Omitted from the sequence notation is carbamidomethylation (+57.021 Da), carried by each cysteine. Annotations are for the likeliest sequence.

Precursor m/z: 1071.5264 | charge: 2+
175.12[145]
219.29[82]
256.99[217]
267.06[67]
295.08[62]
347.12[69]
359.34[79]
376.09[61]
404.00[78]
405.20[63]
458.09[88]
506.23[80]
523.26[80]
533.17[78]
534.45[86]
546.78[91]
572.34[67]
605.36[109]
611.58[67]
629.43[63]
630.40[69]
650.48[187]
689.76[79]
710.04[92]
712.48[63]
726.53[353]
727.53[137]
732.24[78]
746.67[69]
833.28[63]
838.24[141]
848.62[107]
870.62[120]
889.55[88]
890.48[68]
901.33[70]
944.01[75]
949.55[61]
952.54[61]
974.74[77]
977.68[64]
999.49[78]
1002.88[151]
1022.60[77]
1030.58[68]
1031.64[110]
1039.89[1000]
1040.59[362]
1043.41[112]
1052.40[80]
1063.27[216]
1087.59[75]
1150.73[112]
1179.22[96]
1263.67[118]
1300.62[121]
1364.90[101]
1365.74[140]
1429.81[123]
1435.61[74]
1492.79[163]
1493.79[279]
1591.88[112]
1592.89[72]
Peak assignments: 175.12 (y(1) +R), 347.12 (y(3) +GD), 572.34 (y(5) +PK), 629.43 (y(6) +G), 726.53 (y(7) +P), 889.55 (y(8) +Y), 1150.73 (y(10) +NM(+15.99)), 1263.67 (y(11) +L), 1364.90 (y(12) +T), 1435.61 (y(13) +A), 1492.79 (y(14) +G), 1591.88 (y(15) +V), 256.99 (b(3) +AGQ), 650.48 (b(6) +FFV), 611.58 (y(6)-H2O), 533.17 (b(5)-H2O), 534.45 (b(5)-NH3), 974.74 (b(10)-H2O), 376.09 (a(4)), 523.26 (a(5)), 727.53 (y(7) M+1), 1592.89 (y(15) M+1)
Ranked matches:
1) AGQFFVGATLNM(+15.99)YPGPKGDR [near certain, 99%]
Modified residues: oxidation on M12; Formula: C96H144N26O28S; Monoisotopic mass: 2141.0364 Da; Share of listed intensity explained: 33%; Bond coverage: 13 of 19; Observed mass: 2141.038 Da; Residues whose order the peaks leave open: A1-Q3, N11-M12, P16-K17, G18-D19

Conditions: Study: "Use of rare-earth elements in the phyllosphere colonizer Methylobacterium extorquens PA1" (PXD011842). Sampled organism(s): Methylorubrum extorquens PA1. Conditions of this sample: strain: PA1; material: bacterial cells. Proteins were proteolysed with trypsin. MS instrument: Orbitrap Fusion | fragmentation: HCD. Fragment tolerance: 0.5 m/z.